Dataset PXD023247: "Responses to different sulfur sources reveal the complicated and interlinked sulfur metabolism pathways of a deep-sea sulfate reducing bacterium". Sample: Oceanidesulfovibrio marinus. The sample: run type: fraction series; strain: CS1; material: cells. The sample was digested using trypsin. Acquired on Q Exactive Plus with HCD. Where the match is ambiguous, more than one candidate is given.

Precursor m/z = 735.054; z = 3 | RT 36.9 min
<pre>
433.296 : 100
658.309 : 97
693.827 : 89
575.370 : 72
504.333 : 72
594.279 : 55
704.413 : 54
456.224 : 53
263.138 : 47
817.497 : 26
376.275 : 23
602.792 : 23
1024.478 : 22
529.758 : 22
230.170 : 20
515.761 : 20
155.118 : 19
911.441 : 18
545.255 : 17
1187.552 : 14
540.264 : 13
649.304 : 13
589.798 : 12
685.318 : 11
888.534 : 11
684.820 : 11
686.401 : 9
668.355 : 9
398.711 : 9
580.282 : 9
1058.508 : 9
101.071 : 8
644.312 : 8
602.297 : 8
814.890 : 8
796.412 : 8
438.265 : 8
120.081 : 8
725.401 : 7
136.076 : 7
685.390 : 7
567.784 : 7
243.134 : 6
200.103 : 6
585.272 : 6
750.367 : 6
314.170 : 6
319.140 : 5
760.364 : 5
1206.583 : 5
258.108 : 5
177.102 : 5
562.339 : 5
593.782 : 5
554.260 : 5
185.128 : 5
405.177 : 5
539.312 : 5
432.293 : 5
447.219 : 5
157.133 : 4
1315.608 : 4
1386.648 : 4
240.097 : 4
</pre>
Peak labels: 101.071 = imm Q | 120.081 = imm F | 157.133 = int. AL-CO | 185.128 = int. AL | 200.103 = int. QA | 230.170 = tag ion | 240.097 = int. EQ-H2O | 243.134 = int. LE | 258.108 = int. EQ | 314.170 = int. ALE | 376.275 = y1+ | 398.711 = b5++ | 405.177 = int. FEQ | 433.296 = y2+ | 438.265 = b2+ | 447.219 = b6-H2O++ | 456.224 = b6++ | 504.333 = y3+ | 529.758 = b7++ | 539.312 = b3+ | 575.370 = y4+ | 585.272 = b8-H2O++ | 594.279 = b8++ | 649.304 = b9-H2O++ | 658.309 = b9++ | 668.355 = b4+ | 684.820 = b10-H2O++ | 685.318 = b10-NH3++ | 686.401 = y5-H2O+ | 693.827 = b10++ | 704.413 = y5+ | 750.367 = b11++ | 796.412 = b5+ | 814.890 = b12++ | 817.497 = y6+ | 888.534 = y7+ | 911.441 = b6+ | 1058.508 = b7+ | 1187.552 = b8+ | 1315.608 = b9+ | 1386.648 = b10+
Candidate: [TMT6plex]-AHTEQDFEQALEAAGK[TMT6plex]
Reliability: very strong
Next best: -
Molecular formula: C90[13C]8H153N23[15N]2O32
Theoretical neutral mass: 2202.1323 Da
Bonds covered: 14 of 15
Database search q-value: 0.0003
Protein match: Glutamate-1-semialdehyde 2,1-aminomutase (hemL, A0A6P1ZE28)
Organism: Oceanidesulfovibrio marinus
Precursor neutral mass: 2202.140 Da
Peptide ends: one end was not made by the enzyme
Stretches of unproven order: A1-H2